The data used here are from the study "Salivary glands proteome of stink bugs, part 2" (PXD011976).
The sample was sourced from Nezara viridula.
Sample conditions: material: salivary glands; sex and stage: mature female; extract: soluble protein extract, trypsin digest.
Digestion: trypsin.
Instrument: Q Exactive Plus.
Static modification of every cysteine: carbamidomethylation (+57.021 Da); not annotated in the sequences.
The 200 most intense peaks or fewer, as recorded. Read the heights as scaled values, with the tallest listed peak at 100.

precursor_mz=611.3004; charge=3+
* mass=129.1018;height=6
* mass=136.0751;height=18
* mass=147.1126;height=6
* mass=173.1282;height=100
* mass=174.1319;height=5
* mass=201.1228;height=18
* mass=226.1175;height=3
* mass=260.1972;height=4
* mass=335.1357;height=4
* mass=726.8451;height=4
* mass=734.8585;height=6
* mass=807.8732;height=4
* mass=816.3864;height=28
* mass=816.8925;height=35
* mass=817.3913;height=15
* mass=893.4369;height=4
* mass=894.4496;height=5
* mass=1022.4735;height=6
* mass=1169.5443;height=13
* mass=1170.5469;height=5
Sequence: SIYGNKFEDENFQLK
Estimated probability: 0.99
Modified residues: none
Molecular formula: C83H122N20O27
Calculated monoisotopic mass: 1830.8788 Da
Precursor mass error: +0.3 ppm
Share of listed intensity explained: 96%
From protein: Peptidyl-prolyl cis-trans isomerase (NEZAVI_LOCUS15172, A0A9P0HTM8)
Protein positions: 119-133
Species: Nezara viridula
Order not shown by the fragments: S1-I2, G4-K6, D9-Q13
Fragment ions: a2 173.1282, y13++ iso1 816.8925, y13++ 816.3864, Imm-Y 136.0751, b2 201.1228, y13++ iso2 817.3913, y9 1169.5443, y8 1022.4735, y12++ 734.8585, y1-H2O 129.1018, y1 147.1126, y9 iso1 1170.5469, a2 iso1 174.1319, y2 260.1972, y7 893.4369, y13-NH3++ 807.8732, int YGN 335.1357